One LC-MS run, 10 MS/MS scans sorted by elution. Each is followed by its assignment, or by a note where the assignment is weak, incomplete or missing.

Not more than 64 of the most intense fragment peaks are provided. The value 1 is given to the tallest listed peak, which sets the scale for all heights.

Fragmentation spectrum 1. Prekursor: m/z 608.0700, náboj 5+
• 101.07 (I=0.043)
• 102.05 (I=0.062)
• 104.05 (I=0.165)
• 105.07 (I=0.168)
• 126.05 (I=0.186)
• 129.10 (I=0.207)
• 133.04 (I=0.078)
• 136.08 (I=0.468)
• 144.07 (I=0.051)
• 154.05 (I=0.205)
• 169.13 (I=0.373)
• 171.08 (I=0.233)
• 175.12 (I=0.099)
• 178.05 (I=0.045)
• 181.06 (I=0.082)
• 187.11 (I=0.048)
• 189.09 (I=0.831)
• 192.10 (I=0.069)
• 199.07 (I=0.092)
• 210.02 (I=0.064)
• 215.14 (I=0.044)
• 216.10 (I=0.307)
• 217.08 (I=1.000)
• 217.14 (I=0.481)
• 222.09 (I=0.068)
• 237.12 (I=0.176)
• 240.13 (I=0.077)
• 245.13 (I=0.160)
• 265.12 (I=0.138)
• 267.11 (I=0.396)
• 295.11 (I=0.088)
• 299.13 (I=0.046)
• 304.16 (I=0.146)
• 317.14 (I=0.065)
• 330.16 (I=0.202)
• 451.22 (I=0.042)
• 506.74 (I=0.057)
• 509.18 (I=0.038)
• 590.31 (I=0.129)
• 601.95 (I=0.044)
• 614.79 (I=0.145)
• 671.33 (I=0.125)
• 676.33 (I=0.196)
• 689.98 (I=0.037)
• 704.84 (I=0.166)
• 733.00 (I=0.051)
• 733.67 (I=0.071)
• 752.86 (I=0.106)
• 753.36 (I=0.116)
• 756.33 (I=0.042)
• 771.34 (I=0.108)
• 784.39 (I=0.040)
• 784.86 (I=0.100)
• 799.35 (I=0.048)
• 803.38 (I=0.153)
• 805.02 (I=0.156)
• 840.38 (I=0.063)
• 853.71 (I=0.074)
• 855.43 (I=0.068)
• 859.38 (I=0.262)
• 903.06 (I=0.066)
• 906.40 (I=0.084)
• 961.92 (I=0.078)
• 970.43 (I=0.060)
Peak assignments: 101.07 (imm. Q); 102.05 (imm. E); 104.05 (imm. M); 133.04 (imm. C(cam)); 136.08 (imm. Y); 175.12 (y1); 189.09 (a2); 199.07 (b2-H2O); 217.08 (b2); 217.14 (internal-IM-CO); 237.12 (internal-YT-CO); 245.13 (internal-IM); 265.12 (internal-YT); 267.11 (internal-MY-CO); 295.11 (internal-MY); 304.16 (y2); 330.16 (b3); 451.22 (y10+++); 506.74 (y7++); 509.18 (internal-YTDE); 676.33 (y10++); 689.98 (y16+++); 704.84 (y11++); 733.00 (y17+++); 756.33 (y5); 771.34 (y18+++); 784.86 (y12++); 805.02 (y19+++); 840.38 (y13-NH3++); 859.38 (y20+++); 903.06 (y21+++); 906.40 (y14++); 961.92 (y15-NH3++); 970.43 (y15++)
Suggested sequence: SEIMYTDEKQDQC(+57.02)GPLEKQH(+57.02)EEER (toss-up, 55%); or SEIMYTDEKQDQC(+57.02)GPLEKQHE(+57.02)EER (long shot, 5%); or SEIMYTDEKQDQC(+57.02)GPLEKQHEE(+57.02)ER (long shot, 5%)
These differ only in where the modification sits.
Precursor neutral mass: 3035.314 Da

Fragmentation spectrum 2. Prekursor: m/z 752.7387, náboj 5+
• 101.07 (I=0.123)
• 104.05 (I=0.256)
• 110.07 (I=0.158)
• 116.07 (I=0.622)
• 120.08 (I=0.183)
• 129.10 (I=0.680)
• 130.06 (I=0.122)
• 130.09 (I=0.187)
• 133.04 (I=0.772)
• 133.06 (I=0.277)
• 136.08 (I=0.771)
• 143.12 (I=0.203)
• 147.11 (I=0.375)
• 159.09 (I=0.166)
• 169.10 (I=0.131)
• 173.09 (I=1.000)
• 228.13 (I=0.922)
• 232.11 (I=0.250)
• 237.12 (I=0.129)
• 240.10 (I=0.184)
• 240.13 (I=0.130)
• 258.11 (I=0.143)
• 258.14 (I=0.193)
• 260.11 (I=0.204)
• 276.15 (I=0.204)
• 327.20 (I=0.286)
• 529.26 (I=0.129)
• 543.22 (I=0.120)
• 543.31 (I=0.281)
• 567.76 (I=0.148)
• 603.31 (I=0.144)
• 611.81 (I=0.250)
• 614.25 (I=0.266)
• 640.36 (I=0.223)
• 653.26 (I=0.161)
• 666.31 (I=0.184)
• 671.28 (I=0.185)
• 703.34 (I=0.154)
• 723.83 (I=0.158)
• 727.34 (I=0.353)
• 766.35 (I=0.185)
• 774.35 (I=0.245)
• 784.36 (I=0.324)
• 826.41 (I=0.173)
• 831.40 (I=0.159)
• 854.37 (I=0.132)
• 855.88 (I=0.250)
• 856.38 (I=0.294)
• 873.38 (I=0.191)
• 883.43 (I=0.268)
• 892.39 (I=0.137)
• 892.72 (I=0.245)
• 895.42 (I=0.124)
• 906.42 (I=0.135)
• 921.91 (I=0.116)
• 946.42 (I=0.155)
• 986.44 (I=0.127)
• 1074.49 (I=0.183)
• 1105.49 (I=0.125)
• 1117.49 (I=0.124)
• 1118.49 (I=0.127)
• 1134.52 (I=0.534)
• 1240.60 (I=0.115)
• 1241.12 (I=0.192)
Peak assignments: 101.07 (imm. Q); 104.05 (imm. M); 110.07 (imm. H); 120.08 (imm. F); 129.10 (y1-H2O); 130.09 (y1-NH3); 133.04 (imm. C(cam)); 136.08 (imm. Y); 147.11 (y1); 258.14 (y2-H2O); 276.15 (y2); 543.31 (y5); 653.26 (b5-H2O); 666.31 (y11++); 671.28 (b5); 703.34 (y6); 723.83 (y12++); 766.35 (b6-H2O); 774.35 (y13++); 784.36 (b6); 831.40 (y7); 854.37 (y21+++); 855.88 (y14++); 856.38 (y14++ iso1); 873.38 (y22+++); 883.43 (b7); 906.42 (y23+++); 946.42 (y8); 1074.49 (y9)
Suggested sequence: EFH(+57.02)EAIVC(+57.02)VGM(+15.99)DKSEIMYTDEKQDQC(+57.02)GPLEK (long shot, 20%); or EFHEAIVC(+57.02)VGM(+15.99)DK(+57.02)SEIMYTDEKQDQC(+57.02)GPLEK (long shot, 10%); or EFHEAIVC(+57.02)VGM(+15.99)DKSEIM(+57.02)YTDEKQDQC(+57.02)GPLEK (long shot, 5%); or EFHEAIVC(+57.02)VGM(+15.99)D(+57.02)KSEIMYTDEKQDQC(+57.02)GPLEK (long shot, 5%)
These differ only in where the modification sits.
Precursor neutral mass: 3758.657 Da

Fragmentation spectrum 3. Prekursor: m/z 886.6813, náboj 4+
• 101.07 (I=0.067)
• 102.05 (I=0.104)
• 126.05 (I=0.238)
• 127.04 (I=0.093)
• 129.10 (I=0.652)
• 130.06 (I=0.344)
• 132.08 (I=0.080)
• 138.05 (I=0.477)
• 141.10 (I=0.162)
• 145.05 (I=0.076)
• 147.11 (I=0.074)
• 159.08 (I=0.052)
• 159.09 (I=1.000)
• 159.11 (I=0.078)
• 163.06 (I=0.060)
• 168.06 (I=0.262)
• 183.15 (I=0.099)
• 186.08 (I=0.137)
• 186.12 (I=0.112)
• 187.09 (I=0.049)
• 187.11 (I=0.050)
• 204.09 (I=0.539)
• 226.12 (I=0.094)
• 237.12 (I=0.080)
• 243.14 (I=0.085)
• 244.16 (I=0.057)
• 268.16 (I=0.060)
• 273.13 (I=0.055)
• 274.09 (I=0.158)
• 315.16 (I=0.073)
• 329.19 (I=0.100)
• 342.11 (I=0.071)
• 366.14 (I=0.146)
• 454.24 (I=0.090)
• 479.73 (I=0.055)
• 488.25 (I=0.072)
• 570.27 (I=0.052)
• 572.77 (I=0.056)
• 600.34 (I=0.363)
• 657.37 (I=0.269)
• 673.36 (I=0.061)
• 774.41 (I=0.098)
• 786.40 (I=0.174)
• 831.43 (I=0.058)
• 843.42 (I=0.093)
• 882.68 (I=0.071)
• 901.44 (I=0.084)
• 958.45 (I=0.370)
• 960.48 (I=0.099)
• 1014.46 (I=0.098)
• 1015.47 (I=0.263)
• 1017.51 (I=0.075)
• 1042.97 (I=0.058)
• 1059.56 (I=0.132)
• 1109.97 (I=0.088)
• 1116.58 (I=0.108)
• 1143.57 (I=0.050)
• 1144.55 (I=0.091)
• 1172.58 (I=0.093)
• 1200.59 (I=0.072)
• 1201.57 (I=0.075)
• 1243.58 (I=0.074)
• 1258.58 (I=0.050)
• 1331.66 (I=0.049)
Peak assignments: no ion series assigned
Suggested sequence: no peptide assigned
Precursor neutral mass: 3542.696 Da

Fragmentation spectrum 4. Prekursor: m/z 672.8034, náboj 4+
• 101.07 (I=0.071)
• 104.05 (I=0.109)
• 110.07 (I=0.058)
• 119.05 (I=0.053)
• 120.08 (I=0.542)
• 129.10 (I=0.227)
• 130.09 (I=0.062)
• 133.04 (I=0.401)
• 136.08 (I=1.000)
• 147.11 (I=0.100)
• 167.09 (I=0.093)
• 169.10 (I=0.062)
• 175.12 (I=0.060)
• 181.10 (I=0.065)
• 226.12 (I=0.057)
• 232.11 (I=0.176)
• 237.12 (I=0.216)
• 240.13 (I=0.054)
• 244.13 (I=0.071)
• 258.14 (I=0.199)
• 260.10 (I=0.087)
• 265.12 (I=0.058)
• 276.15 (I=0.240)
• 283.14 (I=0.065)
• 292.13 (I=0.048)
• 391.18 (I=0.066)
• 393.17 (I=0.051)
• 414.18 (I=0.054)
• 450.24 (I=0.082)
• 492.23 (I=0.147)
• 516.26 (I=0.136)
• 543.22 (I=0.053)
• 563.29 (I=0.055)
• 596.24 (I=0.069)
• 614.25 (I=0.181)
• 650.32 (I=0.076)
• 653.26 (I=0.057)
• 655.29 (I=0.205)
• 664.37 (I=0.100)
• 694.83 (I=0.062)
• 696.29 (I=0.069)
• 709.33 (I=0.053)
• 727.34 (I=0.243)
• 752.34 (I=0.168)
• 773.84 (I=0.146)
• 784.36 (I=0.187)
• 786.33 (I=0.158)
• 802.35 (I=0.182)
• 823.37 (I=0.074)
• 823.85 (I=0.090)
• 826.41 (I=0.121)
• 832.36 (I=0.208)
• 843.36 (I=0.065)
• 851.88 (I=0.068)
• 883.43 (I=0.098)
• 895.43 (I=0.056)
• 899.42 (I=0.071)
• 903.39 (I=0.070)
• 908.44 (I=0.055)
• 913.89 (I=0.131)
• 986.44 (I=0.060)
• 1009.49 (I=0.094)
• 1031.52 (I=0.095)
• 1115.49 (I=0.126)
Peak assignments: 104.05 (imm. M); 110.07 (imm. H); 120.08 (imm. F); 129.10 (y1-H2O); 130.09 (y1-NH3); 133.04 (imm. C(cam)); 136.08 (imm. Y); 147.11 (y1); 232.11 (internal-VC(+57.02)-CO); 237.12 (internal-YT-CO); 258.14 (y2-H2O); 260.10 (internal-VC(+57.02)); 265.12 (internal-YT); 276.15 (y2); 391.18 (y3); 414.18 (b3); 492.23 (y4); 543.22 (b4); 596.24 (b5-H2O); 614.25 (b5); 655.29 (y5); 709.33 (b6-H2O); 727.34 (b6); 773.84 (y12++); 786.33 (y6); 802.35 (y13++); 826.41 (b7); 851.88 (y14++); 899.42 (y7); 986.44 (b8); 1115.49 (y9)
Suggested sequence: EFHEAIVC(+57.02)VGMDK(+57.02)SEIMYTDEK (long shot, 35%); or EFHEAIVC(+57.02)VGM(+57.02)DKSEIMYTDEK (long shot, 20%); or EFHEAIVC(+57.02)VGMD(+57.02)KSEIMYTDEK (long shot, 15%)
These differ only in where the modification sits.
Precursor neutral mass: 2687.184 Da

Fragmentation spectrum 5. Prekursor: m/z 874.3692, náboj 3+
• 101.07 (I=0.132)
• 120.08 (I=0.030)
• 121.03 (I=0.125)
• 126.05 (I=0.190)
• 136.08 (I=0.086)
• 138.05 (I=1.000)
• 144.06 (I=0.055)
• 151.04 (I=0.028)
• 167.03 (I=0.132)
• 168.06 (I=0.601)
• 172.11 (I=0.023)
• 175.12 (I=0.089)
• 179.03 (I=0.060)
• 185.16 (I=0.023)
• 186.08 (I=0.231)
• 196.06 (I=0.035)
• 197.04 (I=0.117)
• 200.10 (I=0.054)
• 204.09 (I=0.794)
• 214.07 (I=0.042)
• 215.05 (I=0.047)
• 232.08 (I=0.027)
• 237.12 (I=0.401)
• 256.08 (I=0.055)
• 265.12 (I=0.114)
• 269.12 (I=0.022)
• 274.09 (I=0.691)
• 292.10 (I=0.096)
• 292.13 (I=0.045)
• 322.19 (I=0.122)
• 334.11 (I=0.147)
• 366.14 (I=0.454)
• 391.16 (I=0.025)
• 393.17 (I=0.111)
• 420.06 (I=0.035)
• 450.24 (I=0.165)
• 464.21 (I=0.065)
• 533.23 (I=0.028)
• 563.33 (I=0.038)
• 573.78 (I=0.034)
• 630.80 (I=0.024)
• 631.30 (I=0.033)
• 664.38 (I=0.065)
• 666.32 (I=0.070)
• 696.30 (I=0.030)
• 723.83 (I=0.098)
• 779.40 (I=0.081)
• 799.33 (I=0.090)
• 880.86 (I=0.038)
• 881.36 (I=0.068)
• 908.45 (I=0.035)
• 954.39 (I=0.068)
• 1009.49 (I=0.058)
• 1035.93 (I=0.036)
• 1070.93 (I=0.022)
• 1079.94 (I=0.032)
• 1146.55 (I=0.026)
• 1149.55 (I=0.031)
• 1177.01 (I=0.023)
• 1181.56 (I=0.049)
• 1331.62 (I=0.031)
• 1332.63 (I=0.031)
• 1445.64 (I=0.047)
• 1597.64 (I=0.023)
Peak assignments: 101.07 (imm. Q); 120.08 (imm. F); 136.08 (imm. Y); 175.12 (y1); 237.12 (a2); 265.12 (b2); 322.19 (y2); 393.17 (b3); 450.24 (y3); 464.21 (b4); 533.23 (b5-H2O); 563.33 (y4); 573.78 (y9++); 630.80 (y10++); 631.30 (y10++ iso1); 664.38 (y5); 666.32 (y11++); 696.30 (b6-H2O); 723.83 (y12++); 779.40 (y6); 799.33 (y13++); 880.86 (y14++); 881.36 (y14++ iso1); 908.45 (y7); 954.39 (y15++); 1009.49 (y8); 1035.93 (y16++); 1070.93 (y17-NH3++); 1146.55 (y9); 1331.62 (y11); 1332.63 (y11 iso1); 1597.64 (y13)
Suggested sequence: TYQASYFYC(+47.98)DANHTEDTIQFR (very likely, 90%)
Protein match: Lipocalin/cytosolic fatty-acid binding domain-containing protein (LOC100050100, A0A9L0RPN5)
Precursor neutral mass: 2620.086 Da
Residues whose order the peaks leave open: T1-Y2

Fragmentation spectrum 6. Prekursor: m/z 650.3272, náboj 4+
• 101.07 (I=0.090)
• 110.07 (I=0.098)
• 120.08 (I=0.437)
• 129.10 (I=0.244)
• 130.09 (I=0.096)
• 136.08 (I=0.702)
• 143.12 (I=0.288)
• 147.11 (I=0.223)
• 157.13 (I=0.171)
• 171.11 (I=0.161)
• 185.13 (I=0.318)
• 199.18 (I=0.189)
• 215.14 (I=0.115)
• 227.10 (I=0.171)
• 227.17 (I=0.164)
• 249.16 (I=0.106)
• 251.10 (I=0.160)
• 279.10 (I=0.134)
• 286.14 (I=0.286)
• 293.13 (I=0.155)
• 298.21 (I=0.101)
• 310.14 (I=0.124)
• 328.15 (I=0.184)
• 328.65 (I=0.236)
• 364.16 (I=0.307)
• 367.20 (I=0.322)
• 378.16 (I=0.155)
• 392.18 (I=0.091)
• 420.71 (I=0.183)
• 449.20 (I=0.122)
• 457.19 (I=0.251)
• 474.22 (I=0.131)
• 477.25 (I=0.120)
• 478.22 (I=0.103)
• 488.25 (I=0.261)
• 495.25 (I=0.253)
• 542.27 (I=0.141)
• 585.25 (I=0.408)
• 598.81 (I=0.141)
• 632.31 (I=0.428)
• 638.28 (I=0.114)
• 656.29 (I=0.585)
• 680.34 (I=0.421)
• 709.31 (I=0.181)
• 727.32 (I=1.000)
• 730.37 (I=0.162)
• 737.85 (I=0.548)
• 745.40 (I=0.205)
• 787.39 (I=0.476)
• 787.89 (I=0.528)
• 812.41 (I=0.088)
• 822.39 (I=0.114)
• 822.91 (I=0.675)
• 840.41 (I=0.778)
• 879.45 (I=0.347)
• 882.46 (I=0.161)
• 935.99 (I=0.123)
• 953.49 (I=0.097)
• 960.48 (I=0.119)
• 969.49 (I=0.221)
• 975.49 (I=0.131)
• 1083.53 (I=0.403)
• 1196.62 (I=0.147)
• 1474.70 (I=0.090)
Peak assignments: 101.07 (imm. Q); 110.07 (imm. H); 129.10 (y1-H2O); 130.09 (y1-NH3); 136.08 (imm. Y); 147.11 (y1); 477.25 (y9++); 680.34 (y13++); 787.39 (b15++); 787.89 (b15++ iso1); 822.91 (b16++); 882.46 (y8); 953.49 (y9)
Suggested sequence: ESIHSIQGSIVSPHTAATNGGYSRK at M+1 (long shot, 15%); or ESIHSIQ(+0.98)GSIVSPHTAATNGGYSRK (long shot, 15%)
Either deamidation, or the instrument picked a heavier isotope.
Precursor neutral mass: 2597.280 Da (M+1 peak)

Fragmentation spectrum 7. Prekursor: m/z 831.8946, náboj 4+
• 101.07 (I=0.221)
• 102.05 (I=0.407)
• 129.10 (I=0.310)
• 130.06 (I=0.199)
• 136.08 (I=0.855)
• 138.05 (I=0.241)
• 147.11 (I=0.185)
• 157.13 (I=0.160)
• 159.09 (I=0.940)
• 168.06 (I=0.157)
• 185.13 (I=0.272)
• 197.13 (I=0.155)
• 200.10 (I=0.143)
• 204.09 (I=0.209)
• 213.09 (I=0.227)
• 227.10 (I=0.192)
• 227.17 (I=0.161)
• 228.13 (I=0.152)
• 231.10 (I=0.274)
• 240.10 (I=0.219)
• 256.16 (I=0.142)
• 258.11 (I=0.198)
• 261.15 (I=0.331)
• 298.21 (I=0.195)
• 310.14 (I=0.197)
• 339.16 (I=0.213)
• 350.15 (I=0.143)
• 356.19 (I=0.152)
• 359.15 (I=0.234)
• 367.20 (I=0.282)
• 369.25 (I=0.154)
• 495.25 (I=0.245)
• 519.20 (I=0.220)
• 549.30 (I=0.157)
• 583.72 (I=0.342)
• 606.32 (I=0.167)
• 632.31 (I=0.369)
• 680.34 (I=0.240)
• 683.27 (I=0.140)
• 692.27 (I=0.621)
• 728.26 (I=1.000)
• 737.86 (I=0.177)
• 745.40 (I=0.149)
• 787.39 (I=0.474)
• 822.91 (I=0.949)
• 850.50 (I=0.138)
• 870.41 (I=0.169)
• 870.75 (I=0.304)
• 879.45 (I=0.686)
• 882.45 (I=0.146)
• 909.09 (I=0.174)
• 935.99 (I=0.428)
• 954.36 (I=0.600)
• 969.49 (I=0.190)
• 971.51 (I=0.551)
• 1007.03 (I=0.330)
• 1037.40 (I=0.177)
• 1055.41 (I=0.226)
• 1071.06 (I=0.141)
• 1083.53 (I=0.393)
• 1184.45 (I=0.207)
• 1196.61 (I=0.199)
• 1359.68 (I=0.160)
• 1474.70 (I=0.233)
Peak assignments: 101.07 (a1); 102.05 (imm. E); 129.10 (y1-H2O); 136.08 (imm. Y); 147.11 (y1); 157.13 (internal-AL-CO); 185.13 (internal-AL); 200.10 (internal-QA); 213.09 (internal-DP); 227.10 (internal-PE); 227.17 (internal-LL); 228.13 (internal-LN); 231.10 (internal-ET); 240.10 (internal-EQ-H2O); 256.16 (internal-AAL); 258.11 (internal-EQ); 298.21 (internal-ALL); 339.16 (b3-NH3); 356.19 (b3); 359.15 (internal-TEQ); 367.20 (y3); 369.25 (internal-AALL); 495.25 (y4); 632.31 (y5); 680.34 (y11++); 728.26 (b6); 737.86 (y12++); 745.40 (y6); 787.39 (y13++); 822.91 (y14++); 879.45 (y15++); 882.45 (y7); 935.99 (y16++); 954.36 (b8); 969.49 (y8); 971.51 (y17++); 1007.03 (y18++); 1037.40 (b9-H2O); 1055.41 (b9); 1071.06 (y19++); 1083.53 (y9); 1184.45 (b10); 1196.61 (y10); 1359.68 (y11); 1474.70 (y12)
Suggested sequence: QLNC(+57.02)D(-18.01)DPETEQAALLAVDYINSHIHQGYK (long shot, 35%); or QLNC(+57.02)DD(-18.01)PETEQAALLAVDYINSHIHQGYK (long shot, 35%); or QLNC(+57.02)DDPE(-18.01)TEQAALLAVDYINSHIHQGYK (long shot, 10%); or QLNC(+57.02)DDPETE(-18.01)QAALLAVDYINSHIHQGYK (long shot, 5%)
These differ only in where the modification sits.
Protein match: Alpha-2-HS-glycoprotein (AHSG, A0A5F5Q0V8)
Precursor neutral mass: 3323.549 Da

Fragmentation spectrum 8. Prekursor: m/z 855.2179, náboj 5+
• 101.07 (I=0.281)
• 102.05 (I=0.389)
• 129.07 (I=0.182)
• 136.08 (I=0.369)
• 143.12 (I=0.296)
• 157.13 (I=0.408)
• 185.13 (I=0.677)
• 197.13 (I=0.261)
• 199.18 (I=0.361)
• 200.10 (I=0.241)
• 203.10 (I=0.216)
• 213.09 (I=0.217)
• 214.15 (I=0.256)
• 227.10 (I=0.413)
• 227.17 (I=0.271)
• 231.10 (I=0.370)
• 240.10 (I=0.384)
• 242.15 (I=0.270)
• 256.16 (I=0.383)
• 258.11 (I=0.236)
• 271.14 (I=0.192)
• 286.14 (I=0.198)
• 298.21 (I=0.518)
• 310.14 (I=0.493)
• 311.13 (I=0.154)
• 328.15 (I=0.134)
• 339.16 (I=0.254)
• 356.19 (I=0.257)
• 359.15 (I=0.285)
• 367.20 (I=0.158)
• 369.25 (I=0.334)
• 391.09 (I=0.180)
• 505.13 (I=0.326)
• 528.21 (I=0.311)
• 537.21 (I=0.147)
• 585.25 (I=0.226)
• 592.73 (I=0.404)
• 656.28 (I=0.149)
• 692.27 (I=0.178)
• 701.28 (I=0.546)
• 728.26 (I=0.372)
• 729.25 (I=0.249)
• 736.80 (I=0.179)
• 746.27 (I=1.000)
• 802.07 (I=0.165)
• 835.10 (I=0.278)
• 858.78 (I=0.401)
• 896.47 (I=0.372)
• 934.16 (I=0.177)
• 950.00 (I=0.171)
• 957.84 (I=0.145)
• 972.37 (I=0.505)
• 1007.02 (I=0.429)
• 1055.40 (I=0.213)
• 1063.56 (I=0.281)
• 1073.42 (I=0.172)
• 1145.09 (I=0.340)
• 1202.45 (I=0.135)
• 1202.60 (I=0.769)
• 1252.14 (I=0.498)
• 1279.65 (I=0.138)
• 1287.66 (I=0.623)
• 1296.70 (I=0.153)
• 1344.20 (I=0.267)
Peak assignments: no ion series assigned
Suggested sequence: no peptide assigned
Precursor neutral mass: 4271.053 Da

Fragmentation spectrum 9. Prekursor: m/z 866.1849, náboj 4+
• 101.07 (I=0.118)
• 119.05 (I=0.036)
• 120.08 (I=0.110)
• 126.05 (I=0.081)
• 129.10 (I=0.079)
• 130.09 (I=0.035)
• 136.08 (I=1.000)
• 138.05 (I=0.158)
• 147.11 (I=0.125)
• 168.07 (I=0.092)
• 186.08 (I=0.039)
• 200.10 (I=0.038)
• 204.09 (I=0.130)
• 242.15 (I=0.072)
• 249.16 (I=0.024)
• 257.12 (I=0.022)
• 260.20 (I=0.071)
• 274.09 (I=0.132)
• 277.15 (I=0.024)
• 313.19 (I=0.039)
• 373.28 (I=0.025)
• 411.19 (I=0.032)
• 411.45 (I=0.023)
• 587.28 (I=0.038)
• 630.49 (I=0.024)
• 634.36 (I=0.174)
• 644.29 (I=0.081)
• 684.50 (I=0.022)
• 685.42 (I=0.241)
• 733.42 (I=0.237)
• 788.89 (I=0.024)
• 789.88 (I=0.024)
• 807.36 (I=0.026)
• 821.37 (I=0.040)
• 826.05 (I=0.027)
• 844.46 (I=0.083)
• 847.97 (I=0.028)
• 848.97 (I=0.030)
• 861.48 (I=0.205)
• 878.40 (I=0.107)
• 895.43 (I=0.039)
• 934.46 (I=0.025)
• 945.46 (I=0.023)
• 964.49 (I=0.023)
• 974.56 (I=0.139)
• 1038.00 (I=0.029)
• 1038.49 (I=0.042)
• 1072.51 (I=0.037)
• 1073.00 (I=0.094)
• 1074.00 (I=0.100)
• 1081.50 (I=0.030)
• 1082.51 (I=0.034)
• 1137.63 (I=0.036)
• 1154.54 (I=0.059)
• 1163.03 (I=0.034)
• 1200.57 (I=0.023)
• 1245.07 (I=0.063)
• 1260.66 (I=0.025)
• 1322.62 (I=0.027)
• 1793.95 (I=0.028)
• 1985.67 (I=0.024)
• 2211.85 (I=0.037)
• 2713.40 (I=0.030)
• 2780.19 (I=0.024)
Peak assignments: 101.07 (imm. Q); 120.08 (imm. F); 129.10 (y1-H2O); 130.09 (y1-NH3); 136.08 (imm. Y); 147.11 (y1); 242.15 (internal-LQ); 249.16 (internal-YL-CO); 260.20 (y2); 277.15 (internal-YL); 313.19 (internal-ALGA); 373.28 (y3); 411.19 (b7++); 587.28 (b5); 634.36 (y5); 733.42 (y6); 821.37 (b7); 844.46 (y7-NH3); 861.48 (y7); 895.43 (b16++); 934.46 (b8); 974.56 (y8); 1038.00 (b19++); 1072.51 (b20-H2O++); 1073.00 (b20-NH3++); 1081.50 (b20++); 1137.63 (y9); 1163.03 (b21++)
Suggested sequence: RSDEVYALGAFDGLH(+57.02)TVEGSYYLQVC(+57.02)TLLK (long shot, 25%); or (+57.02)-RSDEVYALGAFDGLHTVEGSYYLQVC(+57.02)TLLK (long shot, 5%)
These differ only in where the modification sits.
Precursor neutral mass: 3460.710 Da

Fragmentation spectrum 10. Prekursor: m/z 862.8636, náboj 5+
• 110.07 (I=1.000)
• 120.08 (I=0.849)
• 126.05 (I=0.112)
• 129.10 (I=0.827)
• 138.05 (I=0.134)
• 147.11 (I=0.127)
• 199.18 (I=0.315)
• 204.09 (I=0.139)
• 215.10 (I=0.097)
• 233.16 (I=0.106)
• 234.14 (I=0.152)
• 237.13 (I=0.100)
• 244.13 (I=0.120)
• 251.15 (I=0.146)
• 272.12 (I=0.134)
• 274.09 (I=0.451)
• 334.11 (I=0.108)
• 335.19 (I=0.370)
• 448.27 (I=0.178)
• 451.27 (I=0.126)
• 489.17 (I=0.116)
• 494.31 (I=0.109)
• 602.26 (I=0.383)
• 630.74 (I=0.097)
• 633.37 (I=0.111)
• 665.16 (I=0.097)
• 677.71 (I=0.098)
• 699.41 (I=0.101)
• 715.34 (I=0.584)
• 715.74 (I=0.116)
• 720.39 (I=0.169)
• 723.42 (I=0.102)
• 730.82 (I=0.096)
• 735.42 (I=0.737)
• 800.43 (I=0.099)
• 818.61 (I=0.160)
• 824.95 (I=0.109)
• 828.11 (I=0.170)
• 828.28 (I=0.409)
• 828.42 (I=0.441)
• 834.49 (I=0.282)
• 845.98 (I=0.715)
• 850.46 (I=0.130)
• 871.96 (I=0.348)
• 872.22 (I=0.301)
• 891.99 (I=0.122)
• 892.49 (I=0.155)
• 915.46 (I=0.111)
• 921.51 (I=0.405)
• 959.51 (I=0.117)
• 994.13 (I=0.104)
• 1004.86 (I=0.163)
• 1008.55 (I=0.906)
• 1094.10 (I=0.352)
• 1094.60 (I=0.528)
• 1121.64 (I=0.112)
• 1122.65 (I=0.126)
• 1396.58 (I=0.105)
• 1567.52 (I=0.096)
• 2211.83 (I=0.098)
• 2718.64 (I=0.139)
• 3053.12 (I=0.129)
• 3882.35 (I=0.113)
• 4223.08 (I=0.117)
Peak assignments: 110.07 (imm. H); 120.08 (imm. F); 129.10 (y1-H2O); 147.11 (y1); 199.18 (a2); 234.14 (y2); 237.13 (internal-VH); 244.13 (internal-DK); 251.15 (internal-HL); 335.19 (y3); 448.27 (y4); 451.27 (b4); 489.17 (internal-LSHC(+47.98)); 602.26 (b5); 715.34 (b6); 735.42 (y7); 800.43 (a7); 828.42 (b7); 834.49 (y8); 871.96 (b16-H2O++); 891.99 (y17++); 892.49 (y17++ iso1); 915.46 (b8); 1008.55 (y10); 1094.10 (y21++); 1094.60 (y21++ iso1); 1121.64 (y11); 1122.65 (y11 iso1)
Suggested sequence: LLSHC(+47.98)LLSTLAVHLPNDFTPAVHASLDKFLSSVSTVLTSK (toss-up, 40%)
Precursor neutral mass: 4309.282 Da

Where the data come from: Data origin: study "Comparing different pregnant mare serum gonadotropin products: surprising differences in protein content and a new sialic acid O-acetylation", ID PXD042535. The biological source of the sample is Equus caballus. Sample conditions: material: pregnant mare serum gonadotropin product; product: company A. Digestion enzyme: trypsin. Mass spectrometer: Q Exactive.